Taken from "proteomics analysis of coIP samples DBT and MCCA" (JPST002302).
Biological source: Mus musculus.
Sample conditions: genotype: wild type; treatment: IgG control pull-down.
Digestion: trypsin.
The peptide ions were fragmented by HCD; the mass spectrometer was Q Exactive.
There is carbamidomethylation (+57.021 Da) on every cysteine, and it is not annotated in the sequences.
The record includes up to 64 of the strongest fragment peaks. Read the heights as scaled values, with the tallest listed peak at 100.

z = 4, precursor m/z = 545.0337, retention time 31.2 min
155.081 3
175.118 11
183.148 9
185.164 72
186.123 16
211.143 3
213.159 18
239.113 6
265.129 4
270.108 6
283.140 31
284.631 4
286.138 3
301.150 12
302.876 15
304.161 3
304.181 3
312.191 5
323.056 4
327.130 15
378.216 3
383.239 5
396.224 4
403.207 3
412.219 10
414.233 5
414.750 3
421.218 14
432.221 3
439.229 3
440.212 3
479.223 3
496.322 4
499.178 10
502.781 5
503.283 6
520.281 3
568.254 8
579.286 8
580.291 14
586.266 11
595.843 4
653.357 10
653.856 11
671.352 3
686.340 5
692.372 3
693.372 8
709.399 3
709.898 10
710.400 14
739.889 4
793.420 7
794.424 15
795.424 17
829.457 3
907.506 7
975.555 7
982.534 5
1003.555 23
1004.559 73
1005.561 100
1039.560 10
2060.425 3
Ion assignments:
- y3, 383.239
- y4, 496.322
- y8, 982.534
- y9, 1039.560
- y9²⁺, 520.281
- y14²⁺, 739.889
- y16³⁺, 580.291
- b2, 239.113
- b4, 439.229
- b5, 586.266
- y9-CH4SO, 975.555
- b4-H2O, 421.218
- b5-H2O, 568.254
- b5-H2O²⁺, 284.631
Putative IDs:
  HTVTM[+15.9949]IPGDGIGPELM[+15.9949]LHVK 0.90
Explained intensity: 14%
Bonds covered: 8 of 19
Species: Mus musculus
Observed mass: 2176.106 Da